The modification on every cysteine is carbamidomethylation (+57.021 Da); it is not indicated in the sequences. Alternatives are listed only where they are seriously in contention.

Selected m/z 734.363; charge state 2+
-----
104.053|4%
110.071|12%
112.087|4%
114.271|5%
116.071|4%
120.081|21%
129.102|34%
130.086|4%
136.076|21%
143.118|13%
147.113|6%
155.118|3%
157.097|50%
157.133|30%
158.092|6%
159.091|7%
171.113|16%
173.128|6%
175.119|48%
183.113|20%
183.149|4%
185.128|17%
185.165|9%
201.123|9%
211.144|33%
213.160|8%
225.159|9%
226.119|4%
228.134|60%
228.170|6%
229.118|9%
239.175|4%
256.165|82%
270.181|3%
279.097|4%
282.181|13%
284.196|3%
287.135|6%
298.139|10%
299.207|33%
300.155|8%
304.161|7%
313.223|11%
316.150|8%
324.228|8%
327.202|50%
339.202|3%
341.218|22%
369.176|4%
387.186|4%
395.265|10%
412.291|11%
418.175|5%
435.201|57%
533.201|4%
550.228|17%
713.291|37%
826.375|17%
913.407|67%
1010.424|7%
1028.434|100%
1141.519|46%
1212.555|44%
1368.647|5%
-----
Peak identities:
175.119,y1
304.161,y2
435.201,y3
550.228,y4
713.291,y5
826.375,y6
913.407,y7
1028.434,y8
1141.519,y9
1212.555,y10
1368.647,y12
157.097,b2
256.165,b3
327.202,b4
158.092,y1-NH3
287.135,y2-NH3
418.175,y3-NH3
533.201,y4-NH3
1010.424,y8-H2O
129.102,a2
228.170,a3
299.207,a4
143.118,internal-VA-CO
157.133,internal-AI-CO
171.113,internal-VA
173.128,internal-SL-CO
183.113,internal-SL-H2O
185.128,internal-AI
201.123,internal-SL
228.134,internal-GVA
229.118,internal-ID
279.097,internal-YD
284.196,internal-VAI
298.139,internal-IDS-H2O
300.155,internal-AID
316.150,internal-IDS
341.218,internal-GVAI
387.186,internal-AIDS
104.053,imm. M
112.087,imm. R-NH3
136.076,imm. Y
Rank 1: VGVAIDSLYDMER
Chance of being right: 0.99
Next best: none
PTMs: none; Molecular formula: C63H102N16O22S; Theoretical neutral mass: 1466.7075 Da; Intensity explained: 83%; Bonds covered: 12 of 12; Protein match: Methylmalonyl-CoA mutase domain-containing protein (HMPREF9453_01381, H1D193); Residues: 127-139; Measured neutral mass: 1466.711 Da

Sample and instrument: Cleaved with trypsin. Mass spectrometer Q Exactive, fragmentation HCD.